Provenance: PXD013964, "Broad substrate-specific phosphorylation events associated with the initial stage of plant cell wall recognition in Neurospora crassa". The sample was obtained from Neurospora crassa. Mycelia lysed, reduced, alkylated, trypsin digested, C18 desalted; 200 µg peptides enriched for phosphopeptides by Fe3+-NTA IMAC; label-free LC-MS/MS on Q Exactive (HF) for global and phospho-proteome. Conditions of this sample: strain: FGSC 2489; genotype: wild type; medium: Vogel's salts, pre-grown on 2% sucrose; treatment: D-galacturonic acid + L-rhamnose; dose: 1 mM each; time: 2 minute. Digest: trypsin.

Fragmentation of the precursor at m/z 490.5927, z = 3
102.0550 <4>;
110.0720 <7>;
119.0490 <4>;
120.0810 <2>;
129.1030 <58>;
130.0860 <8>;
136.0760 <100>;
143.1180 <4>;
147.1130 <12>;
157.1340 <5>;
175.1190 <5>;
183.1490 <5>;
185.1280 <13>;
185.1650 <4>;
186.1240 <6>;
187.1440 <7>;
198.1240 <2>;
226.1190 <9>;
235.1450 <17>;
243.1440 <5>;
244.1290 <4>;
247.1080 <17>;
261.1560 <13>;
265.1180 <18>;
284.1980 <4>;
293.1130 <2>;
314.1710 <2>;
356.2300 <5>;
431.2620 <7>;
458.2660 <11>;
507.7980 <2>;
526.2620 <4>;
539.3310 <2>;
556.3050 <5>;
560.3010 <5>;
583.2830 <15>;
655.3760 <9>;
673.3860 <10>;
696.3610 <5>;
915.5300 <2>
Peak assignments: 147.1130 y1 +K, 261.1560 y2 +N, 431.2620 y4 +AV, 560.3010 y5 +E, 673.3860 y6 +L, 915.5300 y9 +GGK, 458.2660 y9++, 507.7980 y10++ +V, 293.1130 b2 +EY, 129.1030 y1-H2O, 130.0860 y1-NH3, 243.1440 y2-H2O, 244.1290 y2-NH3, 655.3760 y6-H2O, 102.0550 a1, 265.1180 a2, 186.1240 internal GK, 314.1710 internal LEA, 356.2300 internal GGKL, 136.0760 imm Y
First choice: EYYVGGKLEAVNK, high
Chemical formula: C67H104N16O21
Matched intensity: 68%
Bonds covered: 8 of 12
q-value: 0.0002
Source protein: Sulfate adenylyltransferase (cys-11, Q7SE75)
Protein positions: 153-165
Taxon: Neurospora crassa
Measured neutral mass: 1468.756 Da
Order not shown by the fragments: E1-Y2, G5-K7, A10-V11